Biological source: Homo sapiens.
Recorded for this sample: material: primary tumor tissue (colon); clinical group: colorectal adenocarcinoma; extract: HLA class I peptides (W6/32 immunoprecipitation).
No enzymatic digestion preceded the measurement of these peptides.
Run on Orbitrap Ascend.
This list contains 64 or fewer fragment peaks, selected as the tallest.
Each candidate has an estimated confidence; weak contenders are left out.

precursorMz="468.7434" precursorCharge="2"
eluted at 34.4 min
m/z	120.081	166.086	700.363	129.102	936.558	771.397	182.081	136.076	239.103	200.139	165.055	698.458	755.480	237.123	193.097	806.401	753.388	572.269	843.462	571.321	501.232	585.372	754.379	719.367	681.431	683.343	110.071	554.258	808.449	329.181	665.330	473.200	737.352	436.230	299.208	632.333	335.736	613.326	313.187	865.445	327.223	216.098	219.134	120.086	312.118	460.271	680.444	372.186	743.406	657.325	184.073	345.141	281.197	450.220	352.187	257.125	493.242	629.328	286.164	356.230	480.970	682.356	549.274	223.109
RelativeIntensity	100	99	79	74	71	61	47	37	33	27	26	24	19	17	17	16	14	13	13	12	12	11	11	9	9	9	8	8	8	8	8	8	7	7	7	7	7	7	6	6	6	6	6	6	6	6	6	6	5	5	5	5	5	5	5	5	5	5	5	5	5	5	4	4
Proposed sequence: AKVGSQEAF (almost certain)
Elemental formula: C41H65N11O14; Precursor mass error: +1.1 ppm; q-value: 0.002; Order not shown by the fragments: S5-Q6
Assigned peaks: 120.081 (Imm-F); 166.086 (y1); 200.139 (b2); 216.098 (internal SQ); 237.123 (y2); 281.197 (b3-H2O); 286.164 (b6(2+)); 299.208 (b3); 345.141 (internal SQE); 356.230 (b4); 372.186 (internal VGSQ); 571.321 (b6); 682.356 (b7-H2O); 683.343 (b7-NH3); 700.363 (b7); 737.352 (y7); 743.406 (a8); 753.388 (b8-H2O); 754.379 (b8-NH3); 771.397 (b8); 865.445 (y8)
Probably co-isolated: KKISQLGY, 2+, precursor 468.78. Ions: 182.081 (y1); 239.103 (y2); 352.187 (y3); 585.372 (b5); 698.458 (b6); 755.480 (b7)